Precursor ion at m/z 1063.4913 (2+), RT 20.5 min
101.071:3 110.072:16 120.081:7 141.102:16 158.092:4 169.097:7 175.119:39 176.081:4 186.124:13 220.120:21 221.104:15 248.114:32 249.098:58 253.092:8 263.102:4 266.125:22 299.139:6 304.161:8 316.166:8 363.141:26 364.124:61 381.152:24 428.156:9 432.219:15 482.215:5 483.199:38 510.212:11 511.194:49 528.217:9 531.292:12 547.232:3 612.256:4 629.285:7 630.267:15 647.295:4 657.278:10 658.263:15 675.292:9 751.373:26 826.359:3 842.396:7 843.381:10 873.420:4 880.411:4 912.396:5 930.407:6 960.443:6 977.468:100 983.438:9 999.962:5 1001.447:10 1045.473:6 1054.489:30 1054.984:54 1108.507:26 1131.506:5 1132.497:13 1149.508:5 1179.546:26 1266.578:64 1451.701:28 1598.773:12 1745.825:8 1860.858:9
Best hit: QHDFFK(+57.02)SAMPEGYVQER - probable, 90%
Modified residues: carbamidomethylation on K6; Formula: C94H136N26O29S; Precursor error: -0.3 ppm; Protein: Green fluorescent protein (GFP, P42212); Location: 80-96
Assignments:
y1	175.119
y2	304.161
y3	432.219
y4	531.292
y6	751.373
y7	880.411
y8	977.468
y9	1108.507
y10	1179.546
y11	1266.578
y12	1451.701
y13	1598.773
y14	1745.825
y14²⁺	873.420
y15	1860.858
b2	266.125
b3	381.152
b4	528.217
b5	675.292
b9	1149.508
y1-NH3	158.092
y8-NH3	960.443
b2-H2O	248.114
b2-NH3	249.098
b3-H2O	363.141
b3-NH3	364.124
b4-H2O	510.212
b4-NH3	511.194
b5-H2O	657.278
b5-NH3	658.263
b6-H2O	842.396
b6-NH3	843.381
b7-NH3	930.407
b8-NH3	1001.447
b9-H2O	1131.506
b9-NH3	1132.497
a1	101.071
a5	647.295
precursor-H2O²⁺	1054.489
precursor-NH3²⁺	1054.984
HD internal	253.092
DF internal	263.102
HDFF internal	547.232
H immonium	110.072
F immonium	120.081

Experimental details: Taxonomy: Homo sapiens. Sample details: strain: HEK293T; material: cell lysate; genotype: transient expression of GFP; treatment: GFP bait (control); medium: DMEM with 10% fetal bovine serum; extract: GFP-Trap pulldown. Protease for the digest: trypsin. The spectra come from Orbitrap Fusion Lumos, and fragmentation was by HCD.